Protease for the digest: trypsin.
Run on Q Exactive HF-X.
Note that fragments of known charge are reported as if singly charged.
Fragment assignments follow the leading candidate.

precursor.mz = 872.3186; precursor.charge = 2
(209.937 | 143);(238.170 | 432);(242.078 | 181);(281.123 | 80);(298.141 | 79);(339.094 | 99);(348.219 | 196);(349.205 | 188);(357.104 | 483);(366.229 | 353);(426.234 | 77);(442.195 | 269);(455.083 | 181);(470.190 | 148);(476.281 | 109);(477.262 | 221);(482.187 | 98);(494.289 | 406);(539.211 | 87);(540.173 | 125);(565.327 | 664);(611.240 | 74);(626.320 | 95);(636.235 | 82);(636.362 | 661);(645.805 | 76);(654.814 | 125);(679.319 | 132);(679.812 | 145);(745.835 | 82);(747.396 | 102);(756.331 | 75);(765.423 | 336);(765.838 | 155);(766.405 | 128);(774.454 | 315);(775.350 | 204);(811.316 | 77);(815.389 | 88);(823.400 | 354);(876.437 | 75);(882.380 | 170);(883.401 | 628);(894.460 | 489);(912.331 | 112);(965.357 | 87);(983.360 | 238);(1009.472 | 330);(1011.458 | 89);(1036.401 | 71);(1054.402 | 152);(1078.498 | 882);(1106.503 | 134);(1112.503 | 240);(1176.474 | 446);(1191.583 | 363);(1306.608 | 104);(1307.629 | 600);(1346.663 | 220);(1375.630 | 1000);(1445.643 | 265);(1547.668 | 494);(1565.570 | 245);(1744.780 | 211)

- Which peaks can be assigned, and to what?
  y2 +SK(+4.03) = 238.170; y3 +Q = 366.229; y4 +Q = 494.289; y5 +A = 565.327; y6 +A = 636.362; y9 +DEE = 1009.472; y10 +S(+79.97) = 1176.474; b4 = 455.083; y3-H2O = 348.219; y3-NH3 = 349.205; y4-H2O = 476.281; y4-NH3 = 477.262; y7-H2O = 747.396; y8-H2O = 876.437; y10-H3PO4 = 1078.498; y11-H3PO4 = 1191.583; y12-H3PO4 = 1306.608; b3-H3PO4 = 242.078; b4-H3PO4 = 357.104; b5-H3PO4 = 470.190

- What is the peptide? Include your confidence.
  {"GDS(+79.97)DIS(+79.97)DEEAAQQSK(+4.03)": "99%"}

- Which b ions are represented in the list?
  b4.

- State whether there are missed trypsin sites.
  None.